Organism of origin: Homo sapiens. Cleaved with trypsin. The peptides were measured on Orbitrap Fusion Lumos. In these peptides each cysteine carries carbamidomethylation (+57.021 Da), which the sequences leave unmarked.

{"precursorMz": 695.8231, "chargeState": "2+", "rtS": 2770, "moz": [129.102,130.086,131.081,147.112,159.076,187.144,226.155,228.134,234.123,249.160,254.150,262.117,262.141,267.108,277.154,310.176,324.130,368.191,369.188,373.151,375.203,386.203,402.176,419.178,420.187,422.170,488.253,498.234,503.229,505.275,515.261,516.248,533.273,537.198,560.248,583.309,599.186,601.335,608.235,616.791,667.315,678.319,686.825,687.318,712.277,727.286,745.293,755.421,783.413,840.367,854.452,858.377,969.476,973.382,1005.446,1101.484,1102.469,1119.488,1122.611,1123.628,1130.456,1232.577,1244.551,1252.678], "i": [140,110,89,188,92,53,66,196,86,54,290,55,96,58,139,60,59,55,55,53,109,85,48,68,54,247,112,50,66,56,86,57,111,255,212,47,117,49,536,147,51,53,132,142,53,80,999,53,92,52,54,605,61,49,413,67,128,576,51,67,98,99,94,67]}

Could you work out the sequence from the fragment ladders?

The precursor is at m/z 695.8231, its charge is 2+, and its neutral mass is 1389.632 Da.

y ladder from the C-terminus, baseline water + proton = 19.018:
y1 147.112: +128.094 = K
y2 262.141: +115.029 = D
y3 422.170: +160.029 = C(+57.02)
y4 537.198: +115.028 = D
y5 608.235: +71.037 = A
y6 745.293: +137.058 = H
y7 858.377: +113.084 = L/I
y8 1005.446: +147.069 = F
y9 1119.488: +114.042 = N
y10 1232.577: +113.089 = L/I
Subtracting the last y ion from MH+: 158.06 = a gap that could be A + S, or G + T

b ions read from the N-terminal end; the starting point is a proton (1.007):
b2 159.076: +158.069 = a gap that could be A + S, or G + T
b4 386.203: +227.127 = a gap that could be A + R, or L/I + N, or Q + V
b5 533.273: +147.070 = F
b7 783.413: +250.140 = a gap that could be H + L/I
b8 854.452: +71.039 = A
b9 969.476: +115.024 = D
From the final b ion to the whole peptide (MH+ minus water): 403.15 = residues not identified by this step

The steps fix [gap 158.069]LNFLHADCDK, where a mass stands for residues that they leave open. Leu and Ile weigh the same, so both are written L.

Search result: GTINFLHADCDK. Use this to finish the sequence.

158.069: GT, 158.069 by calculation
The peptide's calculated mass is 1389.635 Da.

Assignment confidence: 99%
Assigned peaks: y1 147.112, y2 262.141, y3 422.170, y4 537.198, y5 608.235, y6 745.293, y6++ 373.151, y7 858.377, y8 1005.446, y8++ 503.229, y9 1119.488, y9++ 560.248, y10 1232.577, y10++ 616.791, y11++ 667.315, b2 159.076, b4 386.203, b5 533.273, b7 783.413, b8 854.452, b9 969.476, y1-H2O 129.102, y1-NH3 130.086, y6-H2O 727.286, y7-H2O 840.367, y9-H2O 1101.484, y9-NH3 1102.469, b3-H2O 254.150, b4-H2O 368.191, b5-H2O 515.261, b5-NH3 516.248, a2 131.081, a5 505.275, a7 755.421, p-H2O++ 686.825, p-NH3++ 687.318, internal IN 228.134, internal NF-CO 234.123, internal NF 262.117, internal HAD 324.130, internal INF 375.203